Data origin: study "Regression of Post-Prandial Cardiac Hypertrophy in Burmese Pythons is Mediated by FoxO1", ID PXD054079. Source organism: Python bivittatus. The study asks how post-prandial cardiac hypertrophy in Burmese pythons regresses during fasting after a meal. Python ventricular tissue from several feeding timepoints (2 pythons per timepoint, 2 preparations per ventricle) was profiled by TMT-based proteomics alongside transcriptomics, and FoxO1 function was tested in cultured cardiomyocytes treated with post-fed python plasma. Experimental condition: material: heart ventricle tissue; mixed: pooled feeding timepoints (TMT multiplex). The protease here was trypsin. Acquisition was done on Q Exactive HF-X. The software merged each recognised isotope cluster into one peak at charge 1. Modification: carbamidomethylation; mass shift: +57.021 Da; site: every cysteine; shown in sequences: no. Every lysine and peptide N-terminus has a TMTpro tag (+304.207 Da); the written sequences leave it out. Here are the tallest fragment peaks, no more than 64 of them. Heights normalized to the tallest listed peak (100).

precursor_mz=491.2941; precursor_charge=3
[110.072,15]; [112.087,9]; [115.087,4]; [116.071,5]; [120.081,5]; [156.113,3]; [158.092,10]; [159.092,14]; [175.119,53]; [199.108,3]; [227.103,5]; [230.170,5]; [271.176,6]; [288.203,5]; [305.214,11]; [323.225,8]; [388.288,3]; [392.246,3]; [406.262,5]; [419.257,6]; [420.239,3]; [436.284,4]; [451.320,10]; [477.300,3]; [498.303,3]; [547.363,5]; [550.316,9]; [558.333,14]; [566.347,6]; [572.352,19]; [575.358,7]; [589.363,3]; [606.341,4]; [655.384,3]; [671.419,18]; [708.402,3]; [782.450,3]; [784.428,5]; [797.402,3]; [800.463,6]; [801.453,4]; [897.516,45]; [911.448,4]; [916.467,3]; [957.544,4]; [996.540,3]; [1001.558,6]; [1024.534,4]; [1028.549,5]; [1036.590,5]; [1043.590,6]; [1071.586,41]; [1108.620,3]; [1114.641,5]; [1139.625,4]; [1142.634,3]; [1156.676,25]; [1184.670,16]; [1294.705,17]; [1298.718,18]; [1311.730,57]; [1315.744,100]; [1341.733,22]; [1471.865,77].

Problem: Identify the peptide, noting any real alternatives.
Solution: NRPEVGNLLR
Probability correct: 99%

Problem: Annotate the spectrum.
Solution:
- immonium R-NH3, 112.087
- y1-NH3, 158.092
- y1, 175.119
- y2-NH3, 271.176
- y2, 288.203
- cleaved tag, 305.214
- b1, 419.257
- y4-NH3, 498.303
- a2, 547.363
- b2-NH3, 558.333
- y5, 572.352
- b2, 575.358
- b3-NH3, 655.384
- y6, 671.419
- y7-H2O, 782.450
- b4-NH3, 784.428
- y7, 800.463
- b4, 801.453
- y8, 897.516
- b6, 957.544
- y9-NH3, 1036.590
- a7, 1043.590
- b7, 1071.586
- a8, 1156.676
- b8, 1184.670
- p, 1471.865

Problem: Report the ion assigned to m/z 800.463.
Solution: m/z 800.463 represents y7, namely the last 7 residues (EVGNLLR), charge 1+.

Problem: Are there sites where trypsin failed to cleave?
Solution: No missed cleavages.